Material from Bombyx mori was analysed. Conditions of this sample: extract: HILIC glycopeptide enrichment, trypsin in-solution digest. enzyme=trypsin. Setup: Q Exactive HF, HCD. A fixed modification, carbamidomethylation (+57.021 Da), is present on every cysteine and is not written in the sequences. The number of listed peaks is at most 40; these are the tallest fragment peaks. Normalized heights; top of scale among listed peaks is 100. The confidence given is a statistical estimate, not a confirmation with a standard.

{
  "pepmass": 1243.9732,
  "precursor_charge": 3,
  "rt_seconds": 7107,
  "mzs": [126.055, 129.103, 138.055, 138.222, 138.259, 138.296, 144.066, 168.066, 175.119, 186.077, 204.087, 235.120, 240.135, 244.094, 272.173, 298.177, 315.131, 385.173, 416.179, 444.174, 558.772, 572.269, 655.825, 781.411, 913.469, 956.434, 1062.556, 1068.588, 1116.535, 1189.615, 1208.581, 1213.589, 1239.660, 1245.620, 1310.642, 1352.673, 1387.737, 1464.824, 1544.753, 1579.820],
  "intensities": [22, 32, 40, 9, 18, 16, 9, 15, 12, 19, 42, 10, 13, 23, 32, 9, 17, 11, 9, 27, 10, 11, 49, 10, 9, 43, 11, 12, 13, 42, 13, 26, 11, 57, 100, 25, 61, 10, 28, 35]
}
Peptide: AENEKPTADPSLVPASPISPIAPHPPPPSYSPSEPR (0.90)
Mods: none
Elemental formula: C167H257N43O54
Theoretical neutral mass: 3728.8686 Da
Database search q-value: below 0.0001
From protein: EGF-like domain-containing protein (A0A8R2R6G7)
Observed mass: 3728.898 Da
Peak annotations:
y1: 175.12
PH internal: 235.12
EN internal: 244.09
y2: 272.17
PSL internal: 298.18
b3: 315.13
PTAD internal: 385.17
a4: 416.18
b4: 444.17
y10 2+: 558.77
b5: 572.27
y12 2+: 655.83
y17 2+: 913.47
b9: 956.43
y10: 1116.54
y23 2+: 1189.62
y11: 1213.59
y12: 1310.64
b13: 1352.67
y27 2+: 1387.74
y14: 1544.75
y31 2+: 1579.82